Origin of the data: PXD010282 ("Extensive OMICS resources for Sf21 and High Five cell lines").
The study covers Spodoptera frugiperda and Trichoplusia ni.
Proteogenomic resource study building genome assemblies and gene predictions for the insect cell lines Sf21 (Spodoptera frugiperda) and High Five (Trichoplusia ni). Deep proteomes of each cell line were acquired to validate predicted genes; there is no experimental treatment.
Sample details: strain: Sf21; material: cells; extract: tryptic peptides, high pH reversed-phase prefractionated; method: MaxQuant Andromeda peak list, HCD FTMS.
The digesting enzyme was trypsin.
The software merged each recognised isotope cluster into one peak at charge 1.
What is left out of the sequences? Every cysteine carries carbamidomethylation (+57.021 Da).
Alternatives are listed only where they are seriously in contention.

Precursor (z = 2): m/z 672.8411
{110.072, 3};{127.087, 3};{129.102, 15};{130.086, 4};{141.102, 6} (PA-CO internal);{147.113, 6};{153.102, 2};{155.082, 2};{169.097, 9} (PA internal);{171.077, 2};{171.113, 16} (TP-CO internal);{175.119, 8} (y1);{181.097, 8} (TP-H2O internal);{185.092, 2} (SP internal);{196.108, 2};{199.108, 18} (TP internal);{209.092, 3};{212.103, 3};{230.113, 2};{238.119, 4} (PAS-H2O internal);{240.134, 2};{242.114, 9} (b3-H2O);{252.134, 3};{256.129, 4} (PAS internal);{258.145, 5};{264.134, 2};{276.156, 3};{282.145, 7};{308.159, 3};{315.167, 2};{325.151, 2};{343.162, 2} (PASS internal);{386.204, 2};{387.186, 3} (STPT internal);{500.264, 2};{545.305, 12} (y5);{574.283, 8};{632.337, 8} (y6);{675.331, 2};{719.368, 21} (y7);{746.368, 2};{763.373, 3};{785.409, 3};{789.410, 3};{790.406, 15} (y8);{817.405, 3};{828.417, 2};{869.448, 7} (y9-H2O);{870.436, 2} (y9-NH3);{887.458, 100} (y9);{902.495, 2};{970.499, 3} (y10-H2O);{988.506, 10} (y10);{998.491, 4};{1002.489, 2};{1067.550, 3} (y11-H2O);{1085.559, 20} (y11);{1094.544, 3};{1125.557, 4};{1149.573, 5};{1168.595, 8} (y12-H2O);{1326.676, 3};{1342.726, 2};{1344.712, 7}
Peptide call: ASTPTPASSPSSVR (prob. 99%)
Chemical formula: C55H93N17O22
Theoretical neutral mass: 1343.6681 Da
Error: -0.3 ppm
Residues whose order the peaks leave open: A1-T3, P10-V13